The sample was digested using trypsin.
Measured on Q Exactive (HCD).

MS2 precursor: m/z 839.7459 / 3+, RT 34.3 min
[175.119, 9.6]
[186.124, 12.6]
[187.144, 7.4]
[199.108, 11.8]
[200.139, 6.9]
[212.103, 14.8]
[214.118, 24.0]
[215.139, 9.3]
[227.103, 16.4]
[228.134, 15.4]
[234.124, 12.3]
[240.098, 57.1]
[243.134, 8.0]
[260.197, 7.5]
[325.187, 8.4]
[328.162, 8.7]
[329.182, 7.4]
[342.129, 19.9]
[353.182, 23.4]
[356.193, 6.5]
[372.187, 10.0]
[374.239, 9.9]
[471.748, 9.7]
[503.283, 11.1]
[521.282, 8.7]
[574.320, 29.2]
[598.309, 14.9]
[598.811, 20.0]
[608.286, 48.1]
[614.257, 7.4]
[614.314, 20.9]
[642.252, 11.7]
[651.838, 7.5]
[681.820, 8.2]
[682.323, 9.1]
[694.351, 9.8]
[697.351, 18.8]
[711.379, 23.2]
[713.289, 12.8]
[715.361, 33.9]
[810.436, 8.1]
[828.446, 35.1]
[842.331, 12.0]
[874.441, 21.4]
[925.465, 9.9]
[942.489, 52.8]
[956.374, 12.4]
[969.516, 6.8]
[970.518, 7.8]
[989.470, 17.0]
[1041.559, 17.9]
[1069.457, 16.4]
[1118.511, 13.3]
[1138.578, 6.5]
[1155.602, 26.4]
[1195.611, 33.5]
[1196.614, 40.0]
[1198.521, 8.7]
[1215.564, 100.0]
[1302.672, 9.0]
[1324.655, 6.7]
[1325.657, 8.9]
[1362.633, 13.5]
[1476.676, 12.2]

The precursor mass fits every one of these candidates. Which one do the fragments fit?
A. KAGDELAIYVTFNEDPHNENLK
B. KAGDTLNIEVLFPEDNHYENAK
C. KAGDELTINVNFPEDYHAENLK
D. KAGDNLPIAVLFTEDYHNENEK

C; KAGDELTINVNFPEDYHAENLK. Totals of matched b and y ions: 6 for A, 7 for B, 26 for C and 4 for D.

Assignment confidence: 0.99
Ions assigned: int NV-CO at 186.12 | int LT-CO at 187.14 | int PE-CO at 199.11 | b2 at 200.14 | int NV at 214.12 | int LT at 215.14 | int PE at 227.10 | int IN at 228.13 | int EL at 243.13 | y2 at 260.20 | int NVN at 328.16 | int TIN at 329.18 | int PED at 342.13 | y6++ at 356.19 | b4 at 372.19 | y3 at 374.24 | b9++ at 471.75 | y4 at 503.28 | b10++ at 521.28 | y5 at 574.32 | y10++ at 608.29 | b6 at 614.31 | int PEDYH at 642.25 | b12++ at 651.84 | y11++ at 681.82 | y11++ isotope at 682.32 | y6-NH3 at 694.35 | b7-H2O at 697.35 | y6 at 711.38 | int PEDYHA at 713.29 | b7 at 715.36 | b8-H2O at 810.44 | b8 at 828.45 | y7 at 874.44 | b9-NH3 at 925.47 | b9 at 942.49 | y8 at 989.47 | b10 at 1041.56 | y9 at 1118.51 | b11-NH3 at 1138.58 | b11 at 1155.60 | y10 at 1215.56 | b12 at 1302.67 | y11 at 1362.63 | y12 at 1476.68